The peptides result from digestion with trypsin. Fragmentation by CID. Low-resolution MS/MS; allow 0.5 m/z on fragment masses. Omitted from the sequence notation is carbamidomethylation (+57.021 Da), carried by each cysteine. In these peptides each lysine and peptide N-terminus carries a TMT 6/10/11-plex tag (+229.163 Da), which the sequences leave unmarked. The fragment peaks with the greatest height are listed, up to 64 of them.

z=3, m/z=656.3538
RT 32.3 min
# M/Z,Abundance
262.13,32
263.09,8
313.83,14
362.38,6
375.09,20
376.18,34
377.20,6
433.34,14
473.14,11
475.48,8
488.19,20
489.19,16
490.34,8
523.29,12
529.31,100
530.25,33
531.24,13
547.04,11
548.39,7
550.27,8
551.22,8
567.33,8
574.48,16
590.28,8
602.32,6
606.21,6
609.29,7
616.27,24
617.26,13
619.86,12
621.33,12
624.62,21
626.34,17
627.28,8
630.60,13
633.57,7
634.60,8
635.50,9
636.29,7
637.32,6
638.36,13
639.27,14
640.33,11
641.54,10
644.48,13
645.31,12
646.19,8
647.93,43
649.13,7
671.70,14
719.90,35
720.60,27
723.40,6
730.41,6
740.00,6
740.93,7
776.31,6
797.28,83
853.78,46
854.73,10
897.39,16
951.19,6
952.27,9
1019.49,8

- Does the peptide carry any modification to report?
  No modification to report.

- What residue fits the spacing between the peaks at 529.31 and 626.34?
  The step is 97.03; proline (P) has residue mass 97.05 and matches it.

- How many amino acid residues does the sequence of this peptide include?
  It contains 15 residues.

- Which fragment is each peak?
  262.13 → y2
375.09 → y3
488.19 → y4
616.27 → y5
574.48 → y9 2+
671.70 → y11 2+
719.90 → y12 2+
529.31 → b3
626.34 → b4
313.83 → b4 2+
723.40 → b5
619.86 → b9 2+
797.28 → b12 2+
853.78 → b13 2+
897.39 → b14 2+
530.25 → b3 isotope
617.26 → y5 isotope
627.28 → b4 isotope

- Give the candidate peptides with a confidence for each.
  DIAPPPEECLQLLSR - 0.99

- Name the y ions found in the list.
  y2, y3, y4, y5, y9, y11 and y12.

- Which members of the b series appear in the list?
  b3, b4, b5, b9, b12, b13 and b14.

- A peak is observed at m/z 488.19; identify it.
  The peak at m/z 488.19 comes from y4, that is, the last 4 residues (LLSR), charge 1+.

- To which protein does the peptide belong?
  Nuclear pore complex protein Nup88 (NUP88, Q99567), residues 553 to 567.